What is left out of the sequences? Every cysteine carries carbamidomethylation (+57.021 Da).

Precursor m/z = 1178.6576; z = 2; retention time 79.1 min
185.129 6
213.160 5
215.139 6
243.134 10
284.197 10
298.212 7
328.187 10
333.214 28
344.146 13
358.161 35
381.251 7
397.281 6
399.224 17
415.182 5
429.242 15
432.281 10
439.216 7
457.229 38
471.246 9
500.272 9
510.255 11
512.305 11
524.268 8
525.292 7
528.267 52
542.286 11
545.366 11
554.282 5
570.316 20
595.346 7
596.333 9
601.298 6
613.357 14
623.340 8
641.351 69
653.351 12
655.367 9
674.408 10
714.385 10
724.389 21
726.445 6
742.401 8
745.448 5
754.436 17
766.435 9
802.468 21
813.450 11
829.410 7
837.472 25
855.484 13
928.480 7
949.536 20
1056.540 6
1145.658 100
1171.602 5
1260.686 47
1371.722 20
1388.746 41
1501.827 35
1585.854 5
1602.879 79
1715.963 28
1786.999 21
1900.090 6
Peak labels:
- y3, 333.214
- y4, 432.281
- y5, 545.366
- y6, 674.408
- y7, 745.448
- y8, 802.468
- y9, 949.536
- y11, 1145.658
- y12, 1260.686
- y13, 1388.746
- y14, 1501.827
- y15, 1602.879
- y16, 1715.963
- y17, 1786.999
- y18, 1900.090
- b2, 243.134
- b3, 358.161
- b4, 457.229
- b5, 570.316
- b6, 641.351
- b7, 754.436
- b8, 855.484
- y13-17, 1371.722
- y15-17, 1585.854
- b4-18, 439.216
- b6-18, 623.340
- b8-18, 837.472
- a2, 215.139
- a4, 429.242
- a6, 613.357
- a7, 726.445
- internal LA, 185.129
- internal VL, 213.160
- internal VLA, 284.197
- internal LAI, 298.212
- internal DVL, 328.187
- internal EDV, 344.146
- internal VLAI, 397.281
- internal DVLA, 399.224
- internal PVFGAE, 601.298
Rank 1: IEDVLAITLQDPVFGAELVSVK
Confidence: very strong, 99%
Modified residues: none
Calculated monoisotopic mass: 2355.2937 Da
Precursor mass error: +2.9 ppm
Share of listed intensity explained: 77%
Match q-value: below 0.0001
Source protein: Lon protease (lon, A0A6L9JIZ3)
Protein's organism: Photorhabdus laumondii
Precursor neutral mass: 2355.301 Da
Order not fixed by the main ion series: I1-E2, P12-V13, S20-K22

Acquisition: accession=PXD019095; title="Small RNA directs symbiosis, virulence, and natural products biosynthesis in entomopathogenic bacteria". The sample was prepared from Photorhabdus laumondii. Peptides were produced with trypsin as the protease. Data were collected on Q Exactive.